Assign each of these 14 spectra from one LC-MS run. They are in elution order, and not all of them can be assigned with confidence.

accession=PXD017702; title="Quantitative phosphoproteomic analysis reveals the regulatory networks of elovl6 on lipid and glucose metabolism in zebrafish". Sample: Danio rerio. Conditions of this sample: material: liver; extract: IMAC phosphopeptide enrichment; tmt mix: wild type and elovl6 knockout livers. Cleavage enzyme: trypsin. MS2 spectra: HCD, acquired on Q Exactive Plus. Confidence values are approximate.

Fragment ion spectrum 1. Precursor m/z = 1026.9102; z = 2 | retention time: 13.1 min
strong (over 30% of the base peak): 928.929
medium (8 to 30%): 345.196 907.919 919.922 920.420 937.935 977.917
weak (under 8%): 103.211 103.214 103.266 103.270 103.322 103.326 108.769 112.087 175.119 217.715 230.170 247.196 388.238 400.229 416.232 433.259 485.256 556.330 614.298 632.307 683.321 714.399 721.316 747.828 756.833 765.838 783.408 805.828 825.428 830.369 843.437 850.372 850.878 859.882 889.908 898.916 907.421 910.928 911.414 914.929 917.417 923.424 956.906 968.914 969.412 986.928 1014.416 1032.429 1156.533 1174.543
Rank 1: (tmt)-DASES(ph)ESDES(ph)ARPQR
Estimated probability: 50%
Lower-ranked matches: (tmt)-DASES(ph)ES(ph)DESARPQR, 25%; (tmt)-DAS(ph)ESESDES(ph)ARPQR, 10%; (tmt)-DAS(ph)ESES(ph)DESARPQR, 5%
Positional isomers that this scan does not fully resolve.
Peaks accounted for (top candidate):
m/z 112.087: immonium R-NH3
m/z 175.119: y1
m/z 230.170: cleaved tag
m/z 345.196: b1
m/z 388.238: a2
m/z 400.229: y3
m/z 416.232: b2
m/z 485.256: b3-H2O
m/z 556.330: y4
m/z 614.298: b4-H2O
m/z 632.307: b4
m/z 805.828: y14-H3PO4 2+
m/z 825.428: y7-H3PO4
m/z 830.369: b6-H3PO4
m/z 977.917: precursor-H3PO4 2+
m/z 1032.429: b8-H3PO4
m/z 1156.533: y10-H3PO4

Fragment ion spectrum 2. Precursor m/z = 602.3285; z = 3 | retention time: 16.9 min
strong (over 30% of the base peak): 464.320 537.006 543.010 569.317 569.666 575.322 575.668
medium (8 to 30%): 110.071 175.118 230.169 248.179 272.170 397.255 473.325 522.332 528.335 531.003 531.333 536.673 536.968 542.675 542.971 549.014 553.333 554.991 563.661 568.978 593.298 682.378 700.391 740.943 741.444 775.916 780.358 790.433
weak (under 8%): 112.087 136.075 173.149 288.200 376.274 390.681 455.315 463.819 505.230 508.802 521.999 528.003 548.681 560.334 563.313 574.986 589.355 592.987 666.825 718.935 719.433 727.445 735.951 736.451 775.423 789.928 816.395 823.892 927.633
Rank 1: (tmt)-GRS(ph)TS(ph)PK(tmt)PK(tmt)
Estimated probability: 80%
Lower-ranked matches: (tmt)-GRST(ph)S(ph)PK(tmt)PK(tmt), 10%
Positional isomers that this scan does not fully resolve.
Peaks accounted for (top candidate):
m/z 112.087: immonium R-NH3
m/z 230.169: cleaved tag
m/z 376.274: y1
m/z 390.681: b5-H3PO4 2+
m/z 455.315: y2-H2O
m/z 464.320: y4 2+
m/z 473.325: y2
m/z 569.666: precursor-H3PO4 3+
m/z 666.825: b7 2+
m/z 780.358: b5-H3PO4
m/z 927.633: y4

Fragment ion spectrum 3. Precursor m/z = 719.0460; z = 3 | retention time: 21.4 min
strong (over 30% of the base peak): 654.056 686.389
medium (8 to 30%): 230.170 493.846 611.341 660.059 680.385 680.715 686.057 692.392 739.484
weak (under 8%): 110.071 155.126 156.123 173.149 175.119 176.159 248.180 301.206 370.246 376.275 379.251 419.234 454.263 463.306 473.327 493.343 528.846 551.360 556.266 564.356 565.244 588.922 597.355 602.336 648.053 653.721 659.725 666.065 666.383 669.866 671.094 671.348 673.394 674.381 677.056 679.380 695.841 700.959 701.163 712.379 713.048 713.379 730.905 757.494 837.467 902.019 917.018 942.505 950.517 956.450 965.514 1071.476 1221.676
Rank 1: (tmt)-ALNS(ph)DEDDK(tmt)RPK(tmt)
Estimated probability: 90%
Calculated monoisotopic mass: 2154.1290 Da
Backbone bonds with an ion: 7 of 11
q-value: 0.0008
Peaks accounted for:
m/z 230.170: cleaved tag
m/z 301.206: b1
m/z 376.275: y1
m/z 473.327: y2
m/z 493.846: y4 2+
m/z 551.360: y5 2+
m/z 597.355: b4-H3PO4
m/z 673.394: y7 2+
m/z 686.389: precursor-H3PO4 3+
m/z 712.379: b5-H3PO4
m/z 713.048: precursor-H2O 3+
m/z 713.379: precursor-NH3 3+
m/z 730.905: y8 2+
m/z 956.450: b7-H3PO4
m/z 1071.476: b8-H3PO4

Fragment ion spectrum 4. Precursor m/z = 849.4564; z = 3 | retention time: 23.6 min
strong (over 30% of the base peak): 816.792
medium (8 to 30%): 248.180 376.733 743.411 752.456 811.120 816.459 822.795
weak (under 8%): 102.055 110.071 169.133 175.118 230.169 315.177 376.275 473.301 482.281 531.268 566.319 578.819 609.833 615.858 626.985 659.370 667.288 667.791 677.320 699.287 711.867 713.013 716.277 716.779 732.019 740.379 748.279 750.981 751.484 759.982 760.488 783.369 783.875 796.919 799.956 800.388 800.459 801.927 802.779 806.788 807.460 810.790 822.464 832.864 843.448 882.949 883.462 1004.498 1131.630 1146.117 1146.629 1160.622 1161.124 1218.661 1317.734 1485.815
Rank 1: (tmt)-SRPLS(ph)PNPAVSPK(tmt)PSSSSGR
Estimated probability: 90%
Calculated monoisotopic mass: 2545.3419 Da
Backbone bonds with an ion: 7 of 19
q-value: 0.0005
Peaks accounted for:
m/z 175.118: y1
m/z 230.169: cleaved tag
m/z 376.733: b5-H3PO4 2+
m/z 473.301: b2
m/z 482.281: b7-H3PO4 2+
m/z 531.268: b7 2+
m/z 566.319: y9 2+
m/z 609.833: y10 2+
m/z 615.858: b10-H3PO4 2+
m/z 659.370: y11 2+
m/z 677.320: y7
m/z 743.411: y13 2+
m/z 752.456: b5-H3PO4
m/z 816.792: precursor-H3PO4 3+
m/z 843.448: precursor-H2O 3+
m/z 883.462: y16-H3PO4 2+
m/z 1131.630: y9
m/z 1218.661: y10
m/z 1317.734: y11
m/z 1485.815: y13

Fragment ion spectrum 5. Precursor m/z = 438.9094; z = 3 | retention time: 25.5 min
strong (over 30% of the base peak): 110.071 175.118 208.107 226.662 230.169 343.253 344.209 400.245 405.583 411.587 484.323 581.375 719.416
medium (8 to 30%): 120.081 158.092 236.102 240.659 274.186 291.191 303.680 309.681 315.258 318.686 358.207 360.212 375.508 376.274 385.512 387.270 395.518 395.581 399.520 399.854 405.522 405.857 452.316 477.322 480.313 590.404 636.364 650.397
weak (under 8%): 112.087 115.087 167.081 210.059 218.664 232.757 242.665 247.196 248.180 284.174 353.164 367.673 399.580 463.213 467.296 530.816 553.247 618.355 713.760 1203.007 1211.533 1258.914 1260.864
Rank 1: (tmt)-LHSS(ph)PPLVR
Estimated probability: 95%
Calculated monoisotopic mass: 1313.7060 Da
Backbone bonds with an ion: 8 of 8
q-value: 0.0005
Peaks accounted for:
m/z 110.071: immonium H
m/z 112.087: immonium R-NH3
m/z 158.092: y1-NH3
m/z 175.118: y1
m/z 230.169: cleaved tag
m/z 240.659: b2 2+
m/z 242.665: y4 2+
m/z 274.186: y2
m/z 284.174: b3 2+
m/z 291.191: y5 2+
m/z 315.258: a1
m/z 318.686: b4-H3PO4 2+
m/z 343.253: b1
m/z 367.673: b4 2+
m/z 387.270: y3
m/z 452.316: a2
m/z 467.296: y4-NH3
m/z 480.313: b2
m/z 484.323: y4
m/z 581.375: y5
m/z 636.364: b4-H3PO4
m/z 650.397: y6-H3PO4

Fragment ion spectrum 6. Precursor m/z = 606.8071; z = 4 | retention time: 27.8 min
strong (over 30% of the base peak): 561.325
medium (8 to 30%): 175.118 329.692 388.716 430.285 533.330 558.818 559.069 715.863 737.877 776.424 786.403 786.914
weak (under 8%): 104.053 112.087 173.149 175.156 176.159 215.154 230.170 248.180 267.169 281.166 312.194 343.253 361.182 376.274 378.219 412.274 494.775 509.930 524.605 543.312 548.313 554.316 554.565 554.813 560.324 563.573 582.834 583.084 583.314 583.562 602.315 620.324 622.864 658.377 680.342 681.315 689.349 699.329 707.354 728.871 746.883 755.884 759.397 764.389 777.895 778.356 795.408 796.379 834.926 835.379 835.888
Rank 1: (tmt)-LSMPPPPTTTNTT(ph)PPHNRR
Estimated probability: 45%
Lower-ranked matches: (tmt)-LSMPPPPT(ph)TTNTTPPHNRR, 20%; (tmt)-LSMPPPPTT(ph)TNTTPPHNRR, 15%; (tmt)-LSMPPPPTTT(ph)NTTPPHNRR, 10%
Positional isomers that this scan does not fully resolve.
Peaks accounted for (top candidate):
m/z 104.053: immonium M
m/z 112.087: immonium R-NH3
m/z 175.118: y1
m/z 230.170: cleaved tag
m/z 343.253: b1
m/z 388.716: y6 2+
m/z 412.274: b2-H2O
m/z 430.285: b2
m/z 533.330: a3
m/z 543.312: b3-H2O
m/z 561.325: b3
m/z 602.315: int PPHNR
m/z 658.377: b4
m/z 689.349: y12-H3PO4 2+
m/z 737.877: y13-H3PO4 2+
m/z 759.397: y6-NH3
m/z 776.424: y6
m/z 778.356: y13-NH3 2+
m/z 786.403: y14-H3PO4 2+
m/z 834.926: y15-H3PO4 2+

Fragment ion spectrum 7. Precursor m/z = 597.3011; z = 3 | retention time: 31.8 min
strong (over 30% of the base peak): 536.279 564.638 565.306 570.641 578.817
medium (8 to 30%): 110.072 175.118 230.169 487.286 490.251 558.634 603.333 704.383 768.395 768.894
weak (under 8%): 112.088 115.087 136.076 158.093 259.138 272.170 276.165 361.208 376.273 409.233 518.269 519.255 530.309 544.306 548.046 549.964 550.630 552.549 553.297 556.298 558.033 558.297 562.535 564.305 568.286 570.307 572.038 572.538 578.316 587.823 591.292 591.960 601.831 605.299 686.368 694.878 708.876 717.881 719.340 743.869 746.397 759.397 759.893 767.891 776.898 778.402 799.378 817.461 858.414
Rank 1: (tmt)-MEITIRNS(ph)PYTR
Estimated probability: 99%
Calculated monoisotopic mass: 1788.8797 Da
Backbone bonds with an ion: 10 of 11
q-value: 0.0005
Peaks accounted for:
m/z 112.088: immonium R-NH3
m/z 136.076: immonium Y
m/z 158.093: y1-NH3
m/z 175.118: y1
m/z 230.169: cleaved tag
m/z 259.138: y2-NH3
m/z 276.165: y2
m/z 361.208: b1
m/z 487.286: b6 2+
m/z 490.251: b2
m/z 518.269: y4-H2O
m/z 519.255: y4-NH3
m/z 536.279: y4
m/z 544.306: b7 2+
m/z 564.638: precursor-H3PO4 3+
m/z 578.817: b8-H3PO4 2+
m/z 591.292: precursor-H2O 3+
m/z 601.831: y10-H3PO4 2+
m/z 603.333: b3
m/z 605.299: y5-H3PO4
m/z 686.368: b4-H2O
m/z 704.383: b4
m/z 708.876: b10-H3PO4 2+
m/z 719.340: y6-H3PO4
m/z 759.397: b11-H3PO4 2+
m/z 759.893: b11-H3PO4 2+ M+1
m/z 799.378: b11-H2O 2+
m/z 817.461: b5

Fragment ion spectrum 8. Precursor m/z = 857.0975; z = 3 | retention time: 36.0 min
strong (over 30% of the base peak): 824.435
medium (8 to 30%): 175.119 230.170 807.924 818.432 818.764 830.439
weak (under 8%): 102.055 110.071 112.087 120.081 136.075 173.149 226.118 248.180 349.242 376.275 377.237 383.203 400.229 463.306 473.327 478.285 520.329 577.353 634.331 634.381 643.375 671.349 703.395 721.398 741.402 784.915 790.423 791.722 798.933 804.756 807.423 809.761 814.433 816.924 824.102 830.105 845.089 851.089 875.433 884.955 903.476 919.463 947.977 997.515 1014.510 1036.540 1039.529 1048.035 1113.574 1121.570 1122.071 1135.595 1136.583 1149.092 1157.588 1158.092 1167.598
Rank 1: (tmt)-FTVGS(ph)AESTLHVRPGGYTPQR
Estimated probability: 98%
Calculated monoisotopic mass: 2568.2689 Da
Backbone bonds with an ion: 10 of 20
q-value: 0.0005
Peaks accounted for:
m/z 102.055: immonium E
m/z 110.071: immonium H
m/z 112.087: immonium R-NH3
m/z 120.081: immonium F
m/z 136.075: immonium Y
m/z 175.119: y1
m/z 226.118: int PQ
m/z 230.170: cleaved tag
m/z 349.242: a1
m/z 377.237: b1
m/z 383.203: y3-NH3
m/z 400.229: y3
m/z 478.285: b2
m/z 577.353: b3
m/z 634.331: y11 2+
m/z 671.349: b11-H3PO4 2+
m/z 703.395: b5-H3PO4
m/z 741.402: y13 2+
m/z 784.915: y14 2+
m/z 798.933: b13-H3PO4 2+
m/z 824.435: precursor-H3PO4 3+
m/z 851.089: precursor-H2O 3+
m/z 875.433: y8
m/z 884.955: y16 2+
m/z 903.476: b7-H3PO4
m/z 919.463: y17-H3PO4 2+
m/z 947.977: y18-H3PO4 2+
m/z 997.515: y19-H3PO4 2+
m/z 1014.510: y9-NH3
m/z 1036.540: b18-H3PO4 2+
m/z 1048.035: y20-H3PO4 2+
m/z 1113.574: y10-NH3
m/z 1149.092: b20-H3PO4 2+

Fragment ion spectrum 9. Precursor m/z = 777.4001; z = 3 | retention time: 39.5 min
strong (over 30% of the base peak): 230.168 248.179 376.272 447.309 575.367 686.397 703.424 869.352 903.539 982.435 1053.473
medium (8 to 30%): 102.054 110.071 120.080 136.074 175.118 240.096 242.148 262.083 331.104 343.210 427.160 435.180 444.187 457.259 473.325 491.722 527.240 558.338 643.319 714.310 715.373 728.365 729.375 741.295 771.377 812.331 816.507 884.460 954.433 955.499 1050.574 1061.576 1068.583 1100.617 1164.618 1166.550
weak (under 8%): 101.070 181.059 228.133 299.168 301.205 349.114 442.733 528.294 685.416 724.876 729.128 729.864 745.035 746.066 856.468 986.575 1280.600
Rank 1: (tmt)-ASS(ph)ADAGLALNM(ox)SLQQAK(tmt)
Estimated probability: 60%
Lower-ranked matches: (tmt)-AS(ph)SADAGLALNM(ox)SLQQAK(tmt), 40%
Positional isomers that this scan does not fully resolve.
Peaks accounted for (top candidate):
m/z 101.070: immonium Q
m/z 228.133: int LN
m/z 230.168: cleaved tag
m/z 242.148: int LQ
m/z 262.083: int NM(ox)
m/z 299.168: int ALN
m/z 301.205: b1
m/z 331.104: int NM(ox)S-H2O
m/z 349.114: int NM(ox)S
m/z 376.272: y1
m/z 447.309: y2
m/z 457.259: b3-H3PO4
m/z 527.240: a3
m/z 528.294: b4-H3PO4
m/z 558.338: y3-NH3
m/z 575.367: y3
m/z 643.319: b5-H3PO4
m/z 685.416: y4-H2O
m/z 686.397: y4-NH3
m/z 703.424: y4
m/z 741.295: b5
m/z 771.377: b7-H3PO4
m/z 812.331: b6
m/z 816.507: y5
m/z 869.352: b7
m/z 884.460: b8-H3PO4
m/z 903.539: y6
m/z 955.499: b9-H3PO4
m/z 982.435: b8
m/z 986.575: y7-CH4SO
m/z 1050.574: y7
m/z 1053.473: b9
m/z 1068.583: b10-H3PO4
m/z 1100.617: y8-CH4SO
m/z 1164.618: y8
m/z 1166.550: b10
m/z 1280.600: b11

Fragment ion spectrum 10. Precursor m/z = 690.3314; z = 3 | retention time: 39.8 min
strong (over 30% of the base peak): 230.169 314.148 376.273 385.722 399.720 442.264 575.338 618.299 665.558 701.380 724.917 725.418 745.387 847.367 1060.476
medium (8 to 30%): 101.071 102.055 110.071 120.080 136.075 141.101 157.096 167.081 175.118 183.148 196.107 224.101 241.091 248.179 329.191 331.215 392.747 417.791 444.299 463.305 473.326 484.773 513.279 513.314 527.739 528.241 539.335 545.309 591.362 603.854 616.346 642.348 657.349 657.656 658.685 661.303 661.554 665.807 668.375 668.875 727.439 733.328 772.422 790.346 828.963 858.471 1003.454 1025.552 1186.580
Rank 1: (tmt)-TIMGS(ph)PIGGVGGDGGPTMR
Estimated probability: 99%
Calculated monoisotopic mass: 2067.9686 Da
Backbone bonds with an ion: 10 of 18
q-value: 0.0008
Peaks accounted for:
m/z 175.118: y1
m/z 230.169: cleaved tag
m/z 331.215: b1
m/z 444.299: b2
m/z 575.338: b3
m/z 618.299: y6
m/z 701.380: b5-H3PO4
m/z 733.328: y7
m/z 790.346: y8
m/z 847.367: y9
m/z 1003.454: y11
m/z 1025.552: b9-H3PO4
m/z 1060.476: y12

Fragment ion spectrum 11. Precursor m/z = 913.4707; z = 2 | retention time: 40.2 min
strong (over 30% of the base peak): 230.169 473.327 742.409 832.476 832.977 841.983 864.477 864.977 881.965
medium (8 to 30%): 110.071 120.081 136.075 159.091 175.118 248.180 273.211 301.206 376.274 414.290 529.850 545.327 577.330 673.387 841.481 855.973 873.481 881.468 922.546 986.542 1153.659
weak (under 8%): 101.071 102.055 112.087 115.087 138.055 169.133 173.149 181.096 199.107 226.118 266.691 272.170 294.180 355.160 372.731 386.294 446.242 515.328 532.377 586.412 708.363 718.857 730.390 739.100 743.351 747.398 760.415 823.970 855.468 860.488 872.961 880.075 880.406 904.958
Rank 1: (tmt)-ALMQS(ph)PQM(ox)VAAVVR
Estimated probability: 99%
Calculated monoisotopic mass: 1824.9194 Da
Backbone bonds with an ion: 7 of 13
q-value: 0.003
Peaks accounted for:
m/z 101.071: immonium Q
m/z 112.087: immonium R-NH3
m/z 175.118: y1
m/z 230.169: cleaved tag
m/z 273.211: a1
m/z 301.206: b1
m/z 386.294: a2
m/z 414.290: b2
m/z 515.328: y5
m/z 545.327: b3
m/z 673.387: b4
m/z 742.409: b5-H3PO4
m/z 864.477: precursor-H3PO4 2+
m/z 864.977: precursor-H3PO4 2+ M+1
m/z 881.468: precursor-CH4SO 2+
m/z 881.965: precursor-CH4SO 2+ M+1
m/z 904.958: precursor-NH3 2+
m/z 922.546: y9-CH4SO
m/z 986.542: y9

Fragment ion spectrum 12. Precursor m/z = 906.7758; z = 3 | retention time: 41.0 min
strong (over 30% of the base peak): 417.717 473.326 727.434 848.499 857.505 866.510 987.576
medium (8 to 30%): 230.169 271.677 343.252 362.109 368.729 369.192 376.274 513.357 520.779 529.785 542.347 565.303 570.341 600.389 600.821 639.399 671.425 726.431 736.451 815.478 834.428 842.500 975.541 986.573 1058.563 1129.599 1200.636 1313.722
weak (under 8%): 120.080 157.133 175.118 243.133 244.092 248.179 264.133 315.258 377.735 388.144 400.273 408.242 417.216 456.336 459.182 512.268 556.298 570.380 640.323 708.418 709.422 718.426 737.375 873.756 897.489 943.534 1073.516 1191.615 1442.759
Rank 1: (tmt)-GLLSAGSQDAAIESSST(ph)PPS(ph)PK(tmt)
Estimated probability: 35%
Lower-ranked matches: (tmt)-GLLSAGSQDAAIESSS(ph)TPPS(ph)PK(tmt), 25%; (tmt)-GLLSAGSQDAAIESS(ph)STPPS(ph)PK(tmt), 20%; (tmt)-GLLSAGSQDAAIES(ph)SSTPPS(ph)PK(tmt), 15%
Positional isomers that this scan does not fully resolve.
Peaks accounted for (top candidate):
m/z 230.169: cleaved tag
m/z 243.133: int IE
m/z 244.092: int QD
m/z 271.677: y3-H3PO4 2+
m/z 362.109: int PPS(ph)
m/z 368.729: y5-H3PO4 2+
m/z 369.192: y4 2+
m/z 376.274: y1
m/z 388.144: int GSQD
m/z 400.273: b2
m/z 417.717: y5 2+
m/z 473.326: y2
m/z 513.357: b3
m/z 542.347: y3-H3PO4
m/z 600.389: b4
m/z 639.399: y4-H3PO4
m/z 640.323: y3
m/z 671.425: b5
m/z 736.451: y5-H3PO4
m/z 737.375: y4
m/z 815.478: b7
m/z 834.428: y5
m/z 943.534: b8
m/z 1058.563: b9
m/z 1129.599: b10
m/z 1200.636: b11
m/z 1313.722: b12
m/z 1442.759: b13

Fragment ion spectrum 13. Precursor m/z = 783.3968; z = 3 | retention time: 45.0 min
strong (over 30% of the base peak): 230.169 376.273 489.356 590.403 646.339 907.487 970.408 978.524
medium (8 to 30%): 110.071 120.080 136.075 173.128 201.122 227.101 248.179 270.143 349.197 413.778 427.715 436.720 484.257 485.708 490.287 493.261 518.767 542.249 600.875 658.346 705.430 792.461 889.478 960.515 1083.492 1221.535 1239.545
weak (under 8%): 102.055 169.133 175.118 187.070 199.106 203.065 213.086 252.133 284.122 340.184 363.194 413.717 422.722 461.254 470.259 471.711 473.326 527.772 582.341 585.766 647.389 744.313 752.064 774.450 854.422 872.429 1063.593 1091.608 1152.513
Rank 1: (tmt)-LM(ox)SS(ph)PELSSIADSDTLK(tmt)
Estimated probability: 75%
Lower-ranked matches: (tmt)-LM(ox)S(ph)SPELSSIADSDTLK(tmt), 25%
Positional isomers that this scan does not fully resolve.
Peaks accounted for (top candidate):
m/z 102.055: immonium E
m/z 173.128: int LS-CO
m/z 187.070: int AD
m/z 199.106: int PE-CO
m/z 201.122: int LS
m/z 203.065: int DS
m/z 227.101: int PE
m/z 230.169: cleaved tag
m/z 340.184: int PEL
m/z 376.273: y1
m/z 489.356: y2
m/z 490.287: b2
m/z 590.403: y3
m/z 646.339: b4-H3PO4
m/z 705.430: y4
m/z 744.313: b4
m/z 774.450: y5-H2O
m/z 792.461: y5
m/z 872.429: b6-H3PO4
m/z 889.478: y6-H2O
m/z 907.487: y6
m/z 960.515: y7-H2O
m/z 970.408: b6
m/z 978.524: y7
m/z 1083.492: b7
m/z 1091.608: y8
m/z 1152.513: b8-H2O
m/z 1239.545: b9-H2O

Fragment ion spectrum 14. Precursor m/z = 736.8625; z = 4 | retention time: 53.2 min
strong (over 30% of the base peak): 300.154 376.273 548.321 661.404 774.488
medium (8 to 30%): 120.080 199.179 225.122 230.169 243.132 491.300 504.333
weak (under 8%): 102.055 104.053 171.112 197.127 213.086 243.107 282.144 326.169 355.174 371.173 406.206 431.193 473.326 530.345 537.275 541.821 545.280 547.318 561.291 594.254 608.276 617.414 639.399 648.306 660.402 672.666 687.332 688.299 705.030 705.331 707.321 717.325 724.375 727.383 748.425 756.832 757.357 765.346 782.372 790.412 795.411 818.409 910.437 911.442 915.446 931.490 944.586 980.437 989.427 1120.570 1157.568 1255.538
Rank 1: (ac)-SLGMLS(ph)PHLNT(ph)PPPNNQGILIGDK(tmt)
Estimated probability: 90%
Calculated monoisotopic mass: 2943.4170 Da
Backbone bonds with an ion: 9 of 23
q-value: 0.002
Peaks accounted for:
m/z 102.055: a1
m/z 104.053: immonium M
m/z 171.112: int LG
m/z 225.122: b2-H2O
m/z 230.169: cleaved tag
m/z 243.107: int NQ
m/z 243.132: b2
m/z 282.144: b3-H2O
m/z 300.154: b3
m/z 376.273: y1
m/z 406.206: int PPPN
m/z 431.193: b4
m/z 491.300: y2
m/z 548.321: y3
m/z 608.276: int PPNNQG
m/z 648.306: int PPPNNQ
m/z 661.404: y4
m/z 774.488: y5
m/z 944.586: y7
m/z 980.437: b18-H3PO4 2+
m/z 1255.538: b11-H3PO4